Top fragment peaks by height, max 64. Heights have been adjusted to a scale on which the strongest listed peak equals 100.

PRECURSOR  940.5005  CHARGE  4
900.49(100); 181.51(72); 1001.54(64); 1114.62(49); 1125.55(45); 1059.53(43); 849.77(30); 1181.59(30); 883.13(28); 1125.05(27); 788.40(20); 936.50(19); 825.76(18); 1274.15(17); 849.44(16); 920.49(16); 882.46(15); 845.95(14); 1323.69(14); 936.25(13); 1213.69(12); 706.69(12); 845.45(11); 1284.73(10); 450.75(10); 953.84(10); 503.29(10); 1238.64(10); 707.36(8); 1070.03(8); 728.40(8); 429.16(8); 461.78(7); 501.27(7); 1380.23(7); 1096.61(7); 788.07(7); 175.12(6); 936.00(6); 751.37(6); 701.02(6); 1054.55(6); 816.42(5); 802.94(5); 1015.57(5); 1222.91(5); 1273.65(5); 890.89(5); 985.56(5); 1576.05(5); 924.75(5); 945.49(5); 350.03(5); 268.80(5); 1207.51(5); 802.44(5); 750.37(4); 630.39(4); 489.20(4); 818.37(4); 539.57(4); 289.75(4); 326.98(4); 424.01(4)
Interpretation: M[+15.9949]RLDLSKPVLSAQFSPTDDMLLAVLTPNSVSQLR - very likely, 90%
PTMs: oxidation on M1; Molecular formula: C164H276N44O52S2; Precursor error: -0.5 ppm; Explained intensity: 66%; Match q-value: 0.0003; Source protein: Uncharacterized protein (CHLRE_03g143827v5, A0A2K3DV21); Location: 164-197; Protein's organism: Chlamydomonas reinhardtii; Measured neutral mass: 3757.973 Da; Order taken from the database: M1-Q13, F14-S15, P16-T17, P27-V30, S31-L33
Labelled peaks:
  175.12 y1
  503.29 y4
  900.49 y8
  450.75 y8^2+
  1001.54 y9
  501.27 y9^2+
  1114.62 y10
  1213.69 y11
  1284.73 y12
  936.50 y17^2+
  728.40 b13^2+
  845.45 b15^2+
  1059.53 b19^2+
  706.69 b19^3+
  1125.05 b20^2+
  750.37 b20^3+
  1181.59 b21^2+
  788.07 b21^3+
  825.76 b22^3+
  1273.65 b23^2+
  849.44 b23^3+
  882.46 b24^3+
  953.84 b26^3+
  1096.61 y10-H2O
  936.00 prec-H2O^4+
  936.25 prec-NH3^4+
  429.16 int. PTDD
  845.95 b15^2+ iso1
  849.77 b23^3+ iso1
  1125.55 b20^2+ iso1

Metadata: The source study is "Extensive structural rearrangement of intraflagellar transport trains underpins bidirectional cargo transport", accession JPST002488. Organism: Chlamydomonas reinhardtii. Sample conditions: strain: CC-4422 (dhc1b-3, mt+); genotype: dhc1b-3 temperature-sensitive dynein-2 heavy chain mutant; material: cilia; treatment: 34 °C for 10 hours, in situ DSSO cross-linking; medium: Tris-acetate-phosphate (TAP); extract: DSSO cross-linked peptides, size exclusion chromatography fraction; fraction: SEC B2. Enzyme: trypsin. Note that the instrument was Orbitrap Eclipse.